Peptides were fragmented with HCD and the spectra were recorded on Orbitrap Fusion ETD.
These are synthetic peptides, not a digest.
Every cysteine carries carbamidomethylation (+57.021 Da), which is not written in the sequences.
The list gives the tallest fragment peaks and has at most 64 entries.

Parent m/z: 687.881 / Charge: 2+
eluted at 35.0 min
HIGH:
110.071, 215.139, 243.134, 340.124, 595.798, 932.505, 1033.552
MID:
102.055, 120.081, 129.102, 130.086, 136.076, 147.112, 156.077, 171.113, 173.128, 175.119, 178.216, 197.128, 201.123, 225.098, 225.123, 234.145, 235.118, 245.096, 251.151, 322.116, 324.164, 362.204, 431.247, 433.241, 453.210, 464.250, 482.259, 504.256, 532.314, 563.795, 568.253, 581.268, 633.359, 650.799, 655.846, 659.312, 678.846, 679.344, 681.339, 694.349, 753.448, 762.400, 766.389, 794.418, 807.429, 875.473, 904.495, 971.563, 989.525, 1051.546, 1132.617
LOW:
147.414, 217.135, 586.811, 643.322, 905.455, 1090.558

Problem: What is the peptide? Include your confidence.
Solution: LEVTGLETVAQSK
Match confidence: very strong

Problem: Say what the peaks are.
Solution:
mz,ion
147.112,y1+
234.145,y2+
362.204,y3+
433.241,y4+
532.314,y5+
633.359,y6+
762.400,y7+
875.473,y8+
932.505,y9+
1033.552,y10+
1132.617,y11+
243.134,b2+
129.102,y1-H2O+
130.086,y1-NH3+
225.123,b2-H2O+
482.259,b5-H2O+
215.139,a2+
171.113,internal GL
173.128,internal VT-CO
201.123,internal VT
102.055,Imm-E

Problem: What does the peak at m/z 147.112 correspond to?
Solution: That's y1+ at m/z 147.112, in other words the last residue (K), charge 1+.